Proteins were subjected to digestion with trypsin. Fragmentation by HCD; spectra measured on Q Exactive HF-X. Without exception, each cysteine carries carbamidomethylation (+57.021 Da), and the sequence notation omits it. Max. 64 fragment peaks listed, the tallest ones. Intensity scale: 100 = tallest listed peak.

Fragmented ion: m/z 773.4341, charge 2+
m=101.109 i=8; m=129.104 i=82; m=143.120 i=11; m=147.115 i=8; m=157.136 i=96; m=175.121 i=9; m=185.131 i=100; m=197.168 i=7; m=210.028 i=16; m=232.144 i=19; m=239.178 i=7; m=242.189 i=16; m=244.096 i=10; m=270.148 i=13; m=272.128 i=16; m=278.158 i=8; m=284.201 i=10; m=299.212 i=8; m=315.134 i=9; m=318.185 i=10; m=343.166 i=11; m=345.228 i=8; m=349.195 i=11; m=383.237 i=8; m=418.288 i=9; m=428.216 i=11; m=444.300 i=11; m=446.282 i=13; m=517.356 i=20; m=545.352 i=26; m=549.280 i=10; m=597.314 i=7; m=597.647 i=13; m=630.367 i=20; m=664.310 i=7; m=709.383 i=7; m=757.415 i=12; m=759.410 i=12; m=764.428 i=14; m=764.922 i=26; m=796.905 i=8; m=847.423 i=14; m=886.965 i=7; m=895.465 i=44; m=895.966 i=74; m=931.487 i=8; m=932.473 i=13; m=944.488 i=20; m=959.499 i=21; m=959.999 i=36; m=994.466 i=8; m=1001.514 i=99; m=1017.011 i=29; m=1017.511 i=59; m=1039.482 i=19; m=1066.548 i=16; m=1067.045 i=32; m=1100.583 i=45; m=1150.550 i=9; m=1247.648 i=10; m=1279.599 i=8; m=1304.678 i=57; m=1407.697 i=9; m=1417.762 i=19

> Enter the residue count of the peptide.
15 amino acid residues.

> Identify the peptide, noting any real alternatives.
KLGFVGGQEGEVIGR
ID confidence: firm

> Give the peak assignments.
a1 (101.109), y1 (175.121), y2 (232.144), b2 (242.189), b3 (299.212), int. GQE (315.134), int. LGF (318.185), y3 (345.228), a4 (418.288), y4 (444.300), b4 (446.282), a5 (517.356), b5 (545.352), y6 (630.367), y14++ (709.383), y7 (759.410), precursor-H2O++ (764.428), precursor-NH3++ (764.922), y9 (944.488), y10 (1001.514), y11 (1100.583), y12 (1247.648), y13 (1304.678), y14 (1417.762)
Looks chimeric with: ALVDGAPTAIKEGVSKDDAEAMK [z=3] - y1 (147.115), b2 (185.131), y2 (278.158), b3 (284.201), y3 (349.195), y5 (549.280), y6 (664.310), y9 (994.466), y11 (1150.550), y12 (1279.599), y13 (1407.697)